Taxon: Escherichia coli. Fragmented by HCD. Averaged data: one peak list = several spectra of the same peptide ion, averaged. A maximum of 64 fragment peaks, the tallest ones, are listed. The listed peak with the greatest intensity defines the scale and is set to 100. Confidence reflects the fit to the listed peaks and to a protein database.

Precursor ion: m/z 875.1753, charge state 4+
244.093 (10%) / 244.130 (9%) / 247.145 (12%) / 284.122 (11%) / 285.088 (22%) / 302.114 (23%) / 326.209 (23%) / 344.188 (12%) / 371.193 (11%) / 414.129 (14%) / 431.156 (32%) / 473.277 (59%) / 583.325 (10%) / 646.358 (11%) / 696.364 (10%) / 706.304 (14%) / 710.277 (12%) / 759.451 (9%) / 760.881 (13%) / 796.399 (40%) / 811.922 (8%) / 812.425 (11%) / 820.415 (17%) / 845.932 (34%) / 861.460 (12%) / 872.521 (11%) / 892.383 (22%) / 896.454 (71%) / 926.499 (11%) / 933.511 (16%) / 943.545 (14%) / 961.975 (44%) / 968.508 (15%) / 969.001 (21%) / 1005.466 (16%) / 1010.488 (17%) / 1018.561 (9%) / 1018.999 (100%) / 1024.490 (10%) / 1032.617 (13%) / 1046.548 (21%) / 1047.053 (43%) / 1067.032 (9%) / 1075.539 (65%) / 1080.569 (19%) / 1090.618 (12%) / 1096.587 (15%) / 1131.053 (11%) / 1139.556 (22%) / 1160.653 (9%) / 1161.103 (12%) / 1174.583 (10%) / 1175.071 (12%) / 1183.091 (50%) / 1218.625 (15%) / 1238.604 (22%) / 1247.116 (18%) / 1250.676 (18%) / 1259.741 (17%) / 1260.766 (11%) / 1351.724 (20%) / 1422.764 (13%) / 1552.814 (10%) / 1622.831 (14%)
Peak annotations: y17 2+ 1018.999 | y15 2+ 896.454 | y18 2+ 1075.539 | y20 2+ 1183.091 | y16 2+ 961.975 | y13 2+ 796.399 | y14 2+ 845.932 | y19 2+ 1139.556 | y21-NH3 2+ 1238.604 | b7 892.383 | y21 2+ 1247.116 | y17-NH3 2+ 1010.488 | b8 1005.466 | b6 706.304 | y12 2+ 760.881 | b2 247.145 | y20-NH3 2+ iso1 1175.071 | y19-NH3 2+ 1131.053 | int DQ 244.093 | y20-NH3 2+ 1174.583 | y11 2+ 696.364 | y18-NH3 2+ 1067.032
Best match: FVDTDQWLQSQLNMTVAEIVEREEWAGFR
Confidence in the match: 99%
Intensity explained: 48%; Protein match: Shikimate kinase 2 (aroL, P0A6E1); Organism: Escherichia coli; Stretches of unproven order: F1-V2, D3-Q6, I19-R29